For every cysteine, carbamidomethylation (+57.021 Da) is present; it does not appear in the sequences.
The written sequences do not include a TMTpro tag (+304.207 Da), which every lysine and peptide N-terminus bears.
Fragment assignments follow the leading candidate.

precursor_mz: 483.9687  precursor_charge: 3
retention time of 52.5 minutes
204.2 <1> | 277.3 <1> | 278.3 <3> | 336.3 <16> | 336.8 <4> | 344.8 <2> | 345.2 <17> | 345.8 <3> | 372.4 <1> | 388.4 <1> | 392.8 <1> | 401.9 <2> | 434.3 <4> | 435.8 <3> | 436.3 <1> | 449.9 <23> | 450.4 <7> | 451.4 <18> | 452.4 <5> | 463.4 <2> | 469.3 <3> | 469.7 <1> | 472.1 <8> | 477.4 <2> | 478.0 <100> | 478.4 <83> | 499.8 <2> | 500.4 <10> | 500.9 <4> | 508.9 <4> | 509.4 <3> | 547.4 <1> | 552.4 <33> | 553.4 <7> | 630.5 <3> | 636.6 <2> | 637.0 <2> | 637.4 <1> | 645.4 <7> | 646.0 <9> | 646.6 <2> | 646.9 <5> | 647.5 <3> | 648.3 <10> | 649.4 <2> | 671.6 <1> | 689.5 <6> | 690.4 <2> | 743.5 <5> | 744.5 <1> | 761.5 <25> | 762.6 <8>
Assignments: y3^2 = 345.2; b5^2 = 449.9; y1 = 451.4; p-18^3 = 478.0; y6^2 = 508.9; y2 = 552.4; y2+i = 553.4; b3-18 = 630.5; b3 = 648.3; b3+i = 649.4; y3 = 689.5; y3+i = 690.4; b4-18 = 743.5; b4-18+i = 744.5; b4 = 761.5; b4+i = 762.6
Peptide: EITIHTK, probability 0.99
Elemental formula: C53[13C]14H114N12[15N]4O18 | Mass error: -0.4 ppm | Explained intensity: 56% | Cleavages seen: 5 of 6 | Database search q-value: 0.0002 | Protein's organism: Homo sapiens

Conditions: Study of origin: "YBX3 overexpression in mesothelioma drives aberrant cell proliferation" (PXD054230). Species: Homo sapiens. Conditions of this sample: material: cultured cells; extract: OOPS interface (RNA-bound proteins); mixed conditions: mesothelioma patient-derived cell lines 7T, 8T, 13T and healthy primary control cells. The peptides come from proteins digested with trypsin. Recorded with CID fragmentation (instrument: Orbitrap Fusion Lumos). Fragment masses are of low resolution, good to about 0.5 m/z.